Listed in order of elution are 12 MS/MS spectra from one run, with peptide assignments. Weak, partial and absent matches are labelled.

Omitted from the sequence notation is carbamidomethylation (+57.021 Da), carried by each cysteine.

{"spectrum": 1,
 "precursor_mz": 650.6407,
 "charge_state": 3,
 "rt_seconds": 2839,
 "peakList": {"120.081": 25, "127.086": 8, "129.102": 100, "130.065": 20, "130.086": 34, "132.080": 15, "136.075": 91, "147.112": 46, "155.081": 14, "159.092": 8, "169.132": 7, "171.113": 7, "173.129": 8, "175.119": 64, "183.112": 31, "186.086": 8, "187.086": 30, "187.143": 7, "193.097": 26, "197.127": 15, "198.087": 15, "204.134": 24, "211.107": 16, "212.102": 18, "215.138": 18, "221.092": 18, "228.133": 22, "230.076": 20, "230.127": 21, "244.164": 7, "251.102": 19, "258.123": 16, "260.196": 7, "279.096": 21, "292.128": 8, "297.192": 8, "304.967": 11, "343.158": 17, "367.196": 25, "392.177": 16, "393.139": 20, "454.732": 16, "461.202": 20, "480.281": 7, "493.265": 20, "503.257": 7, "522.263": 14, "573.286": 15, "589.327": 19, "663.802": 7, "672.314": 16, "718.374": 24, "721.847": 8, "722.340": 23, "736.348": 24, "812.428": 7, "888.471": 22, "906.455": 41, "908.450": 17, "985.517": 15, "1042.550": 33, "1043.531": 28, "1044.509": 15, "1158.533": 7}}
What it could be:
* LNDYVNADHGLYFNHR isolated at M+2	99%
Modified residues: none
Molecular formula: C87H122N26O26
Matched intensity: 29%
Bonds covered: 10 of 15
Fragment annotation: imm. F at 120.081; imm. Y at 136.075; y1+ at 175.119; b2-NH3+ at 211.107; b2+ at 228.133; b3+ at 343.158; NDY internal at 393.139; y8++ at 522.263; y4+ at 573.286; y11-NH3++ at 663.802; y11++ at 672.314; y12++ at 721.847; y5+ at 736.348; y7+ at 906.455; y9+ at 1158.533

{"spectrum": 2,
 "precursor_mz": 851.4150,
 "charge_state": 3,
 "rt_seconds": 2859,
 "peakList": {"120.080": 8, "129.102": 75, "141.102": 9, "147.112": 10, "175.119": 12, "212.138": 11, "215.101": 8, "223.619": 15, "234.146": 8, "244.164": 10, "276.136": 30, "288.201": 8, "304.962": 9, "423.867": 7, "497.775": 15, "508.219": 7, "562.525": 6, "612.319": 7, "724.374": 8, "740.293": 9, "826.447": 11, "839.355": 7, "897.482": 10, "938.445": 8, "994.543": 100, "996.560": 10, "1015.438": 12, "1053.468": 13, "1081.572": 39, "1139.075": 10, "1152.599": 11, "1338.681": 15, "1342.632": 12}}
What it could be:
* M(ox)KPPAACAGDVVDAASPASTVNHLR isolated at M+1	90%
Modified residues: oxidation on M1
Molecular formula: C106H175N33O36S2
Matched intensity: 56%
Bonds covered: 11 of 24
Fragment annotation: y1+ at 175.119; b2-CH4SO+ at 212.138; DV internal at 215.101; b2+ at 276.136; y2+ at 288.201; y9++ at 497.775; b10++ at 508.219; b6+ at 612.319; y7+ at 826.447; y8+ at 897.482; y9+ at 994.543; b10+ at 1015.438; y10+ at 1081.572; y11+ at 1152.599; y13+ at 1338.681

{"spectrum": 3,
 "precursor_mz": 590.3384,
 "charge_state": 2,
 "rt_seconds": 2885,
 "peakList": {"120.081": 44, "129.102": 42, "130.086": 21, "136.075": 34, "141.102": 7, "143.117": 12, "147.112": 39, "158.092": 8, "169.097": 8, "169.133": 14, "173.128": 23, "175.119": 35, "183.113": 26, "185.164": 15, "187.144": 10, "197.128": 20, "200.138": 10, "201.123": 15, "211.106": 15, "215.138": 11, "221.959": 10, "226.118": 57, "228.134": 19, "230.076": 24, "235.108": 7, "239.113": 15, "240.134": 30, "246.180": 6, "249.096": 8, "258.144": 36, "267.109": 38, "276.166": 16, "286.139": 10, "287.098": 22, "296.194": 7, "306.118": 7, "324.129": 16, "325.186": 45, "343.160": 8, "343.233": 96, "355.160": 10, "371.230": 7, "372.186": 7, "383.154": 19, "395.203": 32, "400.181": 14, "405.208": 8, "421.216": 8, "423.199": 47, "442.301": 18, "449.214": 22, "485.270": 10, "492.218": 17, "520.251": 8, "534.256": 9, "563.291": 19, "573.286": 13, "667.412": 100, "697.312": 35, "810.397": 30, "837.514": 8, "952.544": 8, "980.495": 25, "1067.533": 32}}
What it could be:
* LNN(deam)GIPQVPVK	99%
Modified residues: deamidation on N3
Molecular formula: C53H90N14O16
Matched intensity: 37%
Bonds covered: 8 of 10
Fragment annotation: y1-H2O+ at 129.102; y1-NH3+ at 130.086; y1+ at 147.112; a2+ at 200.138; b2-NH3+ at 211.106; b2+ at 228.134; y2+ at 246.180; N(deam)GI internal at 286.139; NN(deam)G internal at 287.098; VPV internal at 296.194; PQV internal at 325.186; b3+ at 343.160; y3+ at 343.233; a4+ at 372.186; b4-NH3+ at 383.154; b4+ at 400.181; y4+ at 442.301; y6+ at 667.412; y8+ at 837.514; y9+ at 952.544

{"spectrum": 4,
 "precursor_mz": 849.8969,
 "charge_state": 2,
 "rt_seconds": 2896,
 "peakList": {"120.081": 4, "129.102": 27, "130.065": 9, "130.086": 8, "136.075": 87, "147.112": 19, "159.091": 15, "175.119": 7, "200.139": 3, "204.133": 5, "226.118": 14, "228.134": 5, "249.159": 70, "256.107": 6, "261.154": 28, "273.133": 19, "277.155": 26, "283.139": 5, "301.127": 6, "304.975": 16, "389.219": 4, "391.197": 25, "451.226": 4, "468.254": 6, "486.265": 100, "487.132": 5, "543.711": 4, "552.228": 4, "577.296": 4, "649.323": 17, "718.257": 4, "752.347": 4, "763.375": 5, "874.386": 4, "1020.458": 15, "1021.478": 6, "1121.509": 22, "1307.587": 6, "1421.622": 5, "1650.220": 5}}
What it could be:
* YINWTEQNYPQGGK isolated at M+1	99%
Modified residues: none
Molecular formula: C77H108N20O24
Matched intensity: 86%
Bonds covered: 11 of 13
Fragment annotation: y1-H2O+ at 129.102; y1-NH3+ at 130.086; imm. Y at 136.075; y1+ at 147.112; imm. W at 159.091; IN-CO internal at 200.139; y2+ at 204.133; PQ internal at 226.118; IN internal at 228.134; a2+ at 249.159; y3+ at 261.154; NW-CO internal at 273.133; b2+ at 277.155; PQG internal at 283.139; NW internal at 301.127; y4+ at 389.219; b3+ at 391.197; y5+ at 486.265; y6+ at 649.323; y7+ at 763.375; y8-NH3+ at 874.386; y9+ at 1020.458; y10+ at 1121.509; y11+ at 1307.587; y12+ at 1421.622

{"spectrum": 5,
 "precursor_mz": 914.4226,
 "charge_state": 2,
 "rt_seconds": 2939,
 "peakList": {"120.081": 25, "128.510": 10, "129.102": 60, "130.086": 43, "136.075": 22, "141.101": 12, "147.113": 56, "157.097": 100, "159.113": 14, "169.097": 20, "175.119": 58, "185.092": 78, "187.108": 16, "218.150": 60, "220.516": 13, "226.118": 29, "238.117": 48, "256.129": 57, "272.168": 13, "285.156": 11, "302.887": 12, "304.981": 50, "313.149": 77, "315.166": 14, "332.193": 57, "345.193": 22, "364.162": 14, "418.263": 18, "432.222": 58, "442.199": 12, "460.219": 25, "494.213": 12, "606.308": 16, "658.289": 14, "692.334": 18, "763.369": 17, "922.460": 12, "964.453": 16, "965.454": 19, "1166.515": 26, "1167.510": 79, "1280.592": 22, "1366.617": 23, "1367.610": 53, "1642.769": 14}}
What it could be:
* SPAGFSLSDSNASCINAK isolated at M+2	99%
Modified residues: only the fixed ones
Molecular formula: C75H120N22O29S
Matched intensity: 75%
Bonds covered: 11 of 17
Fragment annotation: imm. F at 120.081; y1-H2O+ at 129.102; y1-NH3+ at 130.086; PA-CO internal at 141.101; y1+ at 147.113; a2+ at 157.097; PA internal at 169.097; b2+ at 185.092; y2+ at 218.150; PAG internal at 226.118; b3-H2O+ at 238.117; b3+ at 256.129; a4+ at 285.156; b4+ at 313.149; y3-NH3+ at 315.166; y3+ at 332.193; a5+ at 432.222; b5+ at 460.219; y6+ at 692.334; y7+ at 763.369; y9+ at 964.453; y9+ isotope at 965.454; y11+ at 1166.515; y11+ isotope at 1167.510; y13+ at 1366.617; y13+ isotope at 1367.610

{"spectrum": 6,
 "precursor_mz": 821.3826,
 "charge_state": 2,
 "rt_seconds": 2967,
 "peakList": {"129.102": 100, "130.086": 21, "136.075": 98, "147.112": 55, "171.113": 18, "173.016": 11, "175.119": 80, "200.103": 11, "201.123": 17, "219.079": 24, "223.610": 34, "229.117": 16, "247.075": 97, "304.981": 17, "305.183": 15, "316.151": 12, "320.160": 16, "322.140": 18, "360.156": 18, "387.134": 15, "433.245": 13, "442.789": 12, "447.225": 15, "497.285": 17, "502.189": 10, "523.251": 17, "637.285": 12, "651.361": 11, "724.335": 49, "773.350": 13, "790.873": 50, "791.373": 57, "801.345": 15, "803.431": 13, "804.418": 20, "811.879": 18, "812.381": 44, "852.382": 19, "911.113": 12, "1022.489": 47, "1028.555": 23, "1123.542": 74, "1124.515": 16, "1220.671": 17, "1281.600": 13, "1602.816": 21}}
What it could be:
* MDLSATGLQSNSMSAK isolated at M+1	99%
Modified residues: none
Molecular formula: C65H113N19O26S2
Matched intensity: 52%
Bonds covered: 10 of 15
Fragment annotation: y1-H2O+ at 129.102; y1-NH3+ at 130.086; y1+ at 147.112; GL internal at 171.113; y2-NH3+ at 201.123; a2+ at 219.079; DL internal at 229.117; b2+ at 247.075; y3+ at 305.183; DLS internal at 316.151; b3+ at 360.156; y5+ at 523.251; y6+ at 637.285; y7+ at 724.335; prec-H2O++ at 811.879; prec-NH3++ at 812.381; y8+ at 852.382; y10+ at 1022.489; y11+ at 1123.542; y13+ at 1281.600

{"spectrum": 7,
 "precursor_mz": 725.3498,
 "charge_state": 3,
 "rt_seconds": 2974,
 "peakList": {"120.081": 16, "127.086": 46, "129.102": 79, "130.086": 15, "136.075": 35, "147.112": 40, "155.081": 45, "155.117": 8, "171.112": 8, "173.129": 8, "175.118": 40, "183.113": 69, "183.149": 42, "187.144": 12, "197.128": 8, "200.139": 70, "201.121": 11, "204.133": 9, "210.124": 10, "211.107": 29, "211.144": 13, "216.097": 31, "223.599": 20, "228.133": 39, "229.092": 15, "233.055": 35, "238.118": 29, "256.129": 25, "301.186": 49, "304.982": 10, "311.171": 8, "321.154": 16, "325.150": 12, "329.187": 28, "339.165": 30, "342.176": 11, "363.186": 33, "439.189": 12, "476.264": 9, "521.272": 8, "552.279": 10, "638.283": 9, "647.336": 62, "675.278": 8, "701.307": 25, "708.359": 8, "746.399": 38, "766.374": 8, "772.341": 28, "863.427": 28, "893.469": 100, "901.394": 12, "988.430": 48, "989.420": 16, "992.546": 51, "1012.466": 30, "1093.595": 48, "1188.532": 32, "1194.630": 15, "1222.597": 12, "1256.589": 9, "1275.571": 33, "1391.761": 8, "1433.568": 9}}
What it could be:
* QVNNLTNLSSLSEACHTQR isolated at M+2	90%
* QVNNLTN(deam)LSSLSEACHTQR isolated at M+1	5%
A deamidated peptide is hard to tell from a heavier isotope of the unmodified one.
Modified residues: only the fixed ones
Molecular formula: C87H146N30O33S
Matched intensity: 26%
Bonds covered: 9 of 18
Fragment annotation (first sequence): y1+ at 175.118; a2+ at 200.139; b2-H2O+ at 210.124; b2-NH3+ at 211.107; b2+ at 228.133; b3-NH3+ at 325.150; b3+ at 342.176; b4-NH3+ at 439.189; b5-NH3+ at 552.279; y11++ at 638.283; y5+ at 701.307; b7-H2O+ at 766.374; y6+ at 772.341; y7+ at 901.394; y8+ at 988.430; y10+ at 1188.532; y11+ at 1275.571

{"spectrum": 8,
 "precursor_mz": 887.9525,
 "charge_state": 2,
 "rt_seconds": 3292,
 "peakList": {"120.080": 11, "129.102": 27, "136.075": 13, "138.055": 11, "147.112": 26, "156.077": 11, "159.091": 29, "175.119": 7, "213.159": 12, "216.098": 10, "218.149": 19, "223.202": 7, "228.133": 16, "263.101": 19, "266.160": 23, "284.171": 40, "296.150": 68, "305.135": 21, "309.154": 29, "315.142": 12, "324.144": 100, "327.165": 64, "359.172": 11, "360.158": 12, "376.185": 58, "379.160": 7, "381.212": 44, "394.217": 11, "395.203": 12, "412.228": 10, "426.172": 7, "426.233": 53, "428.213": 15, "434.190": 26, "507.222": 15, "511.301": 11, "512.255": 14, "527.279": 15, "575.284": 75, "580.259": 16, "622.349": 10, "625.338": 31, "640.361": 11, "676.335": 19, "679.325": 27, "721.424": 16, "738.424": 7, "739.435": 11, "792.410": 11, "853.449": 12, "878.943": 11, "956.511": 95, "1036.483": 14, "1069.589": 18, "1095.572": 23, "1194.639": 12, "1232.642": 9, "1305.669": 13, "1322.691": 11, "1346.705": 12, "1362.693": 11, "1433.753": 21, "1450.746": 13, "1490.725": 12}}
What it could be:
* HWQQVLEDINVQHK isolated at M+1	99%
Modified residues: none
Molecular formula: C79H120N24O23
Matched intensity: 52%
Bonds covered: 12 of 13
Fragment annotation: y1-H2O+ at 129.102; y1+ at 147.112; imm. W at 159.091; VL internal at 213.159; QV internal at 228.133; y2-H2O+ at 266.160; y2+ at 284.171; a2+ at 296.150; WQ internal at 315.142; b2+ at 324.144; y3-H2O+ at 394.217; y3-NH3+ at 395.203; y3+ at 412.228; b3-H2O+ at 434.190; y4+ at 511.301; b9++ at 575.284; b4+ at 580.259; y5+ at 625.338; b5+ at 679.325; y6+ at 738.424; b6+ at 792.410; y7+ at 853.449; prec-NH3++ at 878.943; b8+ at 1036.483; y9+ at 1095.572; y10+ at 1194.639; y11-NH3+ at 1305.669; y11+ at 1322.691; b11+ at 1362.693; y12-NH3+ at 1433.753; y12+ at 1450.746; b12+ at 1490.725

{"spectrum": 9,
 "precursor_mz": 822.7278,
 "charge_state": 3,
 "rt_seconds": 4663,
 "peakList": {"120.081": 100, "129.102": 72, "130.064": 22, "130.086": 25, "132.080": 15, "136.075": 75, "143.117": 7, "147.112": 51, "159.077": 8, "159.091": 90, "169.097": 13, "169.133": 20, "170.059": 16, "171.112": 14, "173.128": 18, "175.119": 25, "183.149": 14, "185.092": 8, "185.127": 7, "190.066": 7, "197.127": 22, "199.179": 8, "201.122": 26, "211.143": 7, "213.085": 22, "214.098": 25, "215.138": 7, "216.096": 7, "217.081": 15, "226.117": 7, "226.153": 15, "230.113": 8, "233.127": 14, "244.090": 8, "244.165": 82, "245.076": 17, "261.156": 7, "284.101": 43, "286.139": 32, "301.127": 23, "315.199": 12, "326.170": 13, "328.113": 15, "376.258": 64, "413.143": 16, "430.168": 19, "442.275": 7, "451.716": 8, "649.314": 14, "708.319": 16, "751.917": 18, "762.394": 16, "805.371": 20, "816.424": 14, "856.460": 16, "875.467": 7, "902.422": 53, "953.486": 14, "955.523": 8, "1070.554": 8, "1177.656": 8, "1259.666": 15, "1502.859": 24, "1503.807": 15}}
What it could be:
* WNEMGTDEPDLSLFRPVYAPK isolated at M+1	90%
Modified residues: none
Molecular formula: C112H165N27O34S
Matched intensity: 63%
Bonds covered: 8 of 20
Fragment annotation: imm. F at 120.081; y1-H2O+ at 129.102; y1-NH3+ at 130.086; imm. Y at 136.075; y1+ at 147.112; GT internal at 159.077; imm. W at 159.091; AP internal at 169.097; PV-CO internal at 169.133; LS-CO internal at 173.128; PD-CO internal at 185.092; PV internal at 197.127; LS internal at 201.122; PD internal at 213.085; NE-CO internal at 216.096; TD internal at 217.081; y2-H2O+ at 226.153; NE internal at 244.090; y2+ at 244.165; DE internal at 245.076; LF internal at 261.156; b2-NH3+ at 284.101; b2+ at 301.127; y3+ at 315.199; PDL internal at 326.170; b3-NH3+ at 413.143; b3+ at 430.168; y13++ at 751.917; y14++ at 816.424; y10+ at 1177.656; y13+ at 1502.859

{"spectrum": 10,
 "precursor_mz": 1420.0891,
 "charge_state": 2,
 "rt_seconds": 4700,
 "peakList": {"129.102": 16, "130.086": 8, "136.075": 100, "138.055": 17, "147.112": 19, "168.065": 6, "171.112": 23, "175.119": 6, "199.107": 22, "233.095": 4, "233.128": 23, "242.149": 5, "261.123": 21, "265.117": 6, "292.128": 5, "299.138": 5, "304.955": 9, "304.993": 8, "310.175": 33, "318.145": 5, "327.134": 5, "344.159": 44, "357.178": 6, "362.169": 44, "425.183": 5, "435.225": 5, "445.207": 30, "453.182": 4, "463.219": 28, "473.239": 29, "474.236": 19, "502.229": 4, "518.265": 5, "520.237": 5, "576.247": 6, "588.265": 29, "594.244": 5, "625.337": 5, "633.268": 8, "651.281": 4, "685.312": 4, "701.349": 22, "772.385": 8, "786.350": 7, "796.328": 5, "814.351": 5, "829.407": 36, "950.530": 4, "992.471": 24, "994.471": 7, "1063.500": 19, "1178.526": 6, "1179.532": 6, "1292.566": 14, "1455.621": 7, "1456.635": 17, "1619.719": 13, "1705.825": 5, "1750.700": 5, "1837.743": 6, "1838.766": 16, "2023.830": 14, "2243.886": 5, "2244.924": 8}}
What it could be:
* TPYTMGYGESMYYN(deam)DAYGALDYYK isolated at M+2	75%
* TPYTMGYGESMYYNDAYGALDYYK isolated at M+3	15%
A deamidated peptide is hard to tell from a heavier isotope of the unmodified one.
Fragment annotation (first sequence): y1-H2O+ at 129.102; y1-NH3+ at 130.086; imm. Y at 136.075; y1+ at 147.112; a2+ at 171.112; b2+ at 199.107; TM internal at 233.095; PY-CO internal at 233.128; GAL internal at 242.149; PY internal at 261.123; YT internal at 265.117; AYG internal at 292.128; YY-CO internal at 299.138; y2+ at 310.175; YY internal at 327.134; b3-H2O+ at 344.159; GALD internal at 357.178; b3+ at 362.169; a4+ at 435.225; b4-H2O+ at 445.207; YTMG internal at 453.182; b4+ at 463.219; y3+ at 473.239; b5-H2O+ at 576.247; y4+ at 588.265; b6-H2O+ at 633.268; b6+ at 651.281; y5+ at 701.349; y6+ at 772.385; a7+ at 786.350; b7-H2O+ at 796.328; b7+ at 814.351; y7+ at 829.407; y8+ at 992.471; y9+ at 1063.500; y10+ at 1178.526; y10+ isotope at 1179.532; y12+ at 1456.635; y14+ at 1750.700; y15+ at 1837.743; y17+ at 2023.830; y19+ at 2243.886

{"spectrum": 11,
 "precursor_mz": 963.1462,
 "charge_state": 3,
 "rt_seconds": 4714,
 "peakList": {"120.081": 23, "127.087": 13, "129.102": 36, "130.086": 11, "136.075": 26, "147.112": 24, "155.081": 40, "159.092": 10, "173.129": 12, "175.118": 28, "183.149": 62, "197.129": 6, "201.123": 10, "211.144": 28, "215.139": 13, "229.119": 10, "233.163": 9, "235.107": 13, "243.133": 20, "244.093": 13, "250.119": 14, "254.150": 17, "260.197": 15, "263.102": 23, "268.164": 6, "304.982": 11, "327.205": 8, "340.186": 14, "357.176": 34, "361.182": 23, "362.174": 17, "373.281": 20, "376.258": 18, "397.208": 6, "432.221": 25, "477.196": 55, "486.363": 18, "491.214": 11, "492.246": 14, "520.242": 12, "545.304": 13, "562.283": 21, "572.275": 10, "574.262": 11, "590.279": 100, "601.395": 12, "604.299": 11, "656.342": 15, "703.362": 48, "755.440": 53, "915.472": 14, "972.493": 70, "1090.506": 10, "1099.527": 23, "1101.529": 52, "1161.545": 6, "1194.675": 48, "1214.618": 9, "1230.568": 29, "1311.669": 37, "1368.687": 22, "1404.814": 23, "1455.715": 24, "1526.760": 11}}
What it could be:
* GPVPSTSGLSSEM(ox)LASGPIEGCPLLAGER isolated at M+2	90%
Modified residues: oxidation on M13
Molecular formula: C121H201N33O44S2
Matched intensity: 36%
Bonds covered: 16 of 28
Fragment annotation: a2+ at 127.087; b2+ at 155.081; y1+ at 175.118; b3+ at 254.150; GPI internal at 268.164; PIE internal at 340.186; y3+ at 361.182; GPIE internal at 397.208; y4+ at 432.221; y5+ at 545.304; y12++ at 656.342; y7+ at 755.440; y8+ at 915.472; y9+ at 972.493; b12+ at 1099.527; y10+ at 1101.529; y11+ at 1214.618; y12+ at 1311.669; y13+ at 1368.687; y14+ at 1455.715; y15+ at 1526.760

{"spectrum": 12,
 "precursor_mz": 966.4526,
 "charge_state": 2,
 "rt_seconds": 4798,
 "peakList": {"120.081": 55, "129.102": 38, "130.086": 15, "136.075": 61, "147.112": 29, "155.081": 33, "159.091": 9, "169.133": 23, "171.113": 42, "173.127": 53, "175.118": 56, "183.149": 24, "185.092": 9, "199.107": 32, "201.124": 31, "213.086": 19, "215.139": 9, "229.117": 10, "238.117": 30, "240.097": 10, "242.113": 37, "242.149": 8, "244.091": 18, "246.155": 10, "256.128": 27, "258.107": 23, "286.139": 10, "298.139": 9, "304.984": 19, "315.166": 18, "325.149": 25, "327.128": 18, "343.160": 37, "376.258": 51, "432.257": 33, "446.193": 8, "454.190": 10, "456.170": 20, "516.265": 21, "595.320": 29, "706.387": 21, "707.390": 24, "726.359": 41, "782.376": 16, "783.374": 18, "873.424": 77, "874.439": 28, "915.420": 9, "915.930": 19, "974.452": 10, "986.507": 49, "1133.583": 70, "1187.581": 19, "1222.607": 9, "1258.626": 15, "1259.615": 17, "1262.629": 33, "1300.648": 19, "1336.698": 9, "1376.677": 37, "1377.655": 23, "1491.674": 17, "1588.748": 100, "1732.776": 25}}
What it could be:
* TPGSPDNEFLFMYSVAR isolated at M+1	99%
Modified residues: none
Molecular formula: C87H127N21O27S
Matched intensity: 62%
Bonds covered: 15 of 16
Fragment annotation: imm. F at 120.081; imm. Y at 136.075; PG internal at 155.081; a2+ at 171.113; y1+ at 175.118; SP internal at 185.092; b2+ at 199.107; PD internal at 213.086; b3-H2O+ at 238.117; PGS internal at 242.113; NE internal at 244.091; y2+ at 246.155; b3+ at 256.128; a4+ at 315.166; b4-H2O+ at 325.149; PDN internal at 327.128; b4+ at 343.160; y4+ at 432.257; PGSPD internal at 454.190; PDNE internal at 456.170; y5+ at 595.320; y6+ at 726.359; y7+ at 873.424; y16++ at 915.420; y8+ at 986.507; y9+ at 1133.583; y10+ at 1262.629; y11+ at 1376.677; y12+ at 1491.674; y13+ at 1588.748; y15+ at 1732.776

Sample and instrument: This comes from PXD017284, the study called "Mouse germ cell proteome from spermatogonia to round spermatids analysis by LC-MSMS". The sample was obtained from Mus musculus. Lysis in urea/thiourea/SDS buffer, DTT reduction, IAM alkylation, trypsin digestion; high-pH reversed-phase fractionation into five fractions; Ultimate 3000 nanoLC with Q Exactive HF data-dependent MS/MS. Experimental condition: material: male germ cells; fraction: fraction 3. The proteins had been digested by trypsin. The mass spectrometer used was Q Exactive HF, with HCD as the fragmentation method.